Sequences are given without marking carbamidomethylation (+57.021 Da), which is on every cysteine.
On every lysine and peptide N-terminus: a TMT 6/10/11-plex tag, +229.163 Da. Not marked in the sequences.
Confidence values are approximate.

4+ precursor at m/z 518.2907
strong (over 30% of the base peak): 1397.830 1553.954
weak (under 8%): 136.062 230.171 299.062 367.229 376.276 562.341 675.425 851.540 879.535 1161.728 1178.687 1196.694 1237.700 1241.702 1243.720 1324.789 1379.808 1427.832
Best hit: HVVPAQVHVNGGALASER (prob. 60%); alternatively something else (prob. 40%)
Precursor neutral mass: 2069.134 Da
Fragment matches:
367.229  b1
1196.694  b9
1178.687  b9-18
230.171  whole tag

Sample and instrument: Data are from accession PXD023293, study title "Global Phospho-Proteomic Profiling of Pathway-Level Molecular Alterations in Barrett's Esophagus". Sample organism: Homo sapiens. Conditions of this sample: material: esophageal biopsy; multiplexed: Barrett's esophagus, paired adjacent normal and non-Barrett's control biopsies. Cleaved with trypsin. Measured on Q Exactive HF-X. Fragment peaks have been charge-reduced to 1+ wherever their charge could be determined.